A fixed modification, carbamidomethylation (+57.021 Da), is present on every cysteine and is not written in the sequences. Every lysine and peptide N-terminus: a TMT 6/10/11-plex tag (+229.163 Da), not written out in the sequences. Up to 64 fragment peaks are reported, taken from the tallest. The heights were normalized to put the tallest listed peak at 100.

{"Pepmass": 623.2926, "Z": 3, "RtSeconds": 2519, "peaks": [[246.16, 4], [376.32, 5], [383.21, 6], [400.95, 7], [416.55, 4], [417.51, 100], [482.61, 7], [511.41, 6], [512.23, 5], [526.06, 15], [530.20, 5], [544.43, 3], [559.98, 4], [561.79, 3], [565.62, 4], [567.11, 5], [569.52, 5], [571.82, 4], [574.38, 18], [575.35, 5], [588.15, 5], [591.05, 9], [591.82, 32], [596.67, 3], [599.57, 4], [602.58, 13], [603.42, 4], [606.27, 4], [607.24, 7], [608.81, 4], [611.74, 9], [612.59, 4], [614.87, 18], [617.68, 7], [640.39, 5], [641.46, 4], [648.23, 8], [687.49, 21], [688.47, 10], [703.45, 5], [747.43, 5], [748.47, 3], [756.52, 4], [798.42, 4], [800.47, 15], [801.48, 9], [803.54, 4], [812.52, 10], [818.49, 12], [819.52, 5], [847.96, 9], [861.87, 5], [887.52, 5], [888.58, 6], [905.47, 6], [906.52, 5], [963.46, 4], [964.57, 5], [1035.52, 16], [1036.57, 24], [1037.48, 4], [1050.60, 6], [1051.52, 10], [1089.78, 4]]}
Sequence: AASDLMSYCEQHAR
Posterior probability: 0.99
Modifications: only the fixed ones; Formula: C74[13C]4H123N22[15N]O26S2; Monoisotopic mass: 1866.8556 Da; Share of listed intensity explained: 30%; Cleavages seen: 9 of 13; Protein match: Guanine nucleotide-binding protein G(I)/G(S)/G(O) subunit gamma-7 (GNG7, O60262)
Peak annotations: y2 (246.16), y3 (383.21), y4 (511.41), y5 (640.39), y6 (800.47), y7 (963.46), y10 2+ (648.23), b4 (574.38), b5 (687.49), b6 (818.49), b7 (905.47), b9 2+ (614.87), b7-H2O (887.52), y8 2+ or b8-H2O 2+ (526.06), b4 M+1 (575.35), b5 M+1 (688.47), y6 M+1 (801.48), b6 M+1 (819.52)

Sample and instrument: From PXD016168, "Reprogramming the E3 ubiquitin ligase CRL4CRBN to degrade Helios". The biological source of the sample is Homo sapiens. Recorded for this sample: run type: fraction series; strain: Jurkat; material: cells; health: T-cell acute lymphoblastic leukemia cell line; time: 4 hours; tmt channels: vehicle (DMSO) x3, ALV1 1 µM, ALV2 1 µM; fraction: 11. Digestion enzyme: trypsin. Run on Orbitrap Fusion Lumos, fragmented with CID. Fragment masses are of low resolution, good to about 0.5 m/z.